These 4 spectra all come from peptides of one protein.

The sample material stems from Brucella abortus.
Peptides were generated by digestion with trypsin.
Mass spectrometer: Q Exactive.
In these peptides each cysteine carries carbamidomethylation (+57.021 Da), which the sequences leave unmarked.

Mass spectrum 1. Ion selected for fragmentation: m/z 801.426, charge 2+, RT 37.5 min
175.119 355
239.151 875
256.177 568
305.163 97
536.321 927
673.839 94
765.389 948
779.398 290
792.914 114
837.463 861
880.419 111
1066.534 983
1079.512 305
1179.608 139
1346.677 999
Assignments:
y1 +R 175.119
y4 +ITF 536.321
y7 +GGD 765.389
y8 +D 880.419
y10 +AQ 1079.512
y13 +PAV 1346.677
y13(2+) 673.839
b2 +VR 256.177
b8 837.463
b11 +GGD 1066.534
b12 +I 1179.608
y2-NH3 305.163
b2-NH3 239.151
precursor-NH3(2+) 792.914
Assignment: VRPAVAQDGGDITFR
Confidence: confident, 99%

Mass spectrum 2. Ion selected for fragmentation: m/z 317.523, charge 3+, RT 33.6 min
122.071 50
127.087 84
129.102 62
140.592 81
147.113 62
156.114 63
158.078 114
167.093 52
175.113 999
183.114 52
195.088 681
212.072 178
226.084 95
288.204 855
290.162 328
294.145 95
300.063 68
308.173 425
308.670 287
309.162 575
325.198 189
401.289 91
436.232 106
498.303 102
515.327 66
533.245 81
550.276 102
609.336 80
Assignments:
y2 +LR 288.204
y3 +L 401.289
y4 +N 515.327
b2 +HG 195.088
b3 +I 308.173
b4 +Q 436.232
b5 +N 550.276
y4-NH3 498.303
b3-H2O 290.162
b5-NH3 533.245
a2 167.093
Assignment: HGIQNLLR
Confidence: confident, 99%

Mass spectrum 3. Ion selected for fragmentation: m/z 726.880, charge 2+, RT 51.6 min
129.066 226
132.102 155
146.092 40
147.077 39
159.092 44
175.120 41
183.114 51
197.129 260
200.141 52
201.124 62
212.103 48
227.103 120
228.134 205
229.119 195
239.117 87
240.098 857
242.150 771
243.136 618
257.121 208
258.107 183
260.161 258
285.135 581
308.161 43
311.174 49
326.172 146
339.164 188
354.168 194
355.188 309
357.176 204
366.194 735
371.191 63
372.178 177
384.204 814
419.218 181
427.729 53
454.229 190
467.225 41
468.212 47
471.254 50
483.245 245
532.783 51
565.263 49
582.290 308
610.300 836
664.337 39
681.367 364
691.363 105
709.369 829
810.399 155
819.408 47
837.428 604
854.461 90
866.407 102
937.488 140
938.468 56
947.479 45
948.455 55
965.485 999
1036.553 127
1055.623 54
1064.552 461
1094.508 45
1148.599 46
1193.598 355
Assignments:
y1 +I 132.102
y2 +Q 260.161
b2 +HF 285.135
b3 +V 384.204
b5 +PE 610.300
b6 +V 709.369
b6(2+) 355.188
b7 +Q 837.428
b7(2+) 419.218
b8 +Q 965.485
b8(2+) 483.245
b9 +V 1064.552
b9(2+) 532.783
b10 +E 1193.598
y2-H2O 242.150
y2-NH3 243.136
y3-H2O 371.191
y3-NH3 372.178
b3-H2O 366.194
b6-H2O 691.363
b8-H2O 947.479
b8-NH3 948.455
a8 937.488
a9 1036.553
int. VP 197.129
int. VQ-CO 200.141
int. EV-CO 201.124
int. PE 227.103
int. VQ 228.134
int. EV 229.119
int. EQ-H2O 240.098
int. EQ 258.107
int. VPE-H2O 308.161
int. VPE 326.172
int. EVQ-H2O 339.164
int. EVQ 357.176
int. PEVQ 454.229
int. PEVQQ 582.290
Assignment: HFVPEVQQVEQI
Confidence: confident, 99%

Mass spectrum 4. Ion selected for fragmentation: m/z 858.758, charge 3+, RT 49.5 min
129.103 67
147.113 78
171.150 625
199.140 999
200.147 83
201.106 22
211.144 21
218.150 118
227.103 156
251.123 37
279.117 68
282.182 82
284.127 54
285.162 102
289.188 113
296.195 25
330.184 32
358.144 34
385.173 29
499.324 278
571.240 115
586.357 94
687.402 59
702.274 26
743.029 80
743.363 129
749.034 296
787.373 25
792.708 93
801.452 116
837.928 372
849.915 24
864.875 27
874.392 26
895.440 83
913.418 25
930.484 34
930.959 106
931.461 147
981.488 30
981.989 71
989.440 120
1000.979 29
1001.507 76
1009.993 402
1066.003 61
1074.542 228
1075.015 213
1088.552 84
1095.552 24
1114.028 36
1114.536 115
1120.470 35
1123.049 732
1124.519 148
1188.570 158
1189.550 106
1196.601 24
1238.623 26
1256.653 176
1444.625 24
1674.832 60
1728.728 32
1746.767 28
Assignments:
y1 +K 147.113
y2 +A 218.150
y3 +A 289.188
y5 +PL 499.324
y6 +S 586.357
y7 +T 687.402
y8 +N 801.452
y9 +E 930.484
y11 +SA 1088.552
y13 +PA 1256.653
y16 +FRD 1674.832
y16(2+) 837.928
y17(2+) +D 895.440
y18(2+) +A 930.959
y19(2+) +T 981.488
y20(2+) +G 1009.993
y22(2+) +PE 1123.049
y22(3+) 749.034
y23(2+) +M 1188.570
y23(3+) 792.708
b3 +VVM 330.184
b15(2+) 787.373
y1-H2O 129.103
y13-H2O 1238.623
y20-H2O(2+) 1000.979
y21-NH3(2+) 1066.003
y22-H2O(2+) 1114.028
y22-NH3(2+) 1114.536
a2 171.150
int. PL 211.144
int. PE 227.103
int. PLA 282.182
int. PEG 284.127
int. MPE 358.144
int. PEGT 385.173
int. PEGTAD 571.240
y18(2+)+i 931.461
Assignment: VVMPEGTADFRDPASAENTSPLAAK
Confidence: confident, 99%

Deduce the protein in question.
NifU-related protein (BruAb1_0137, Q57FN4).

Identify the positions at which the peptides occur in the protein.
VVMPEGTADFRDPASAENTSPLAAK (21-45), VRPAVAQDGGDITFR (130-144), HGIQNLLR (171-178), HFVPEVQQVEQI (179-190).

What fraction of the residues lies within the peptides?
Coverage = 60/190 residues = 32%.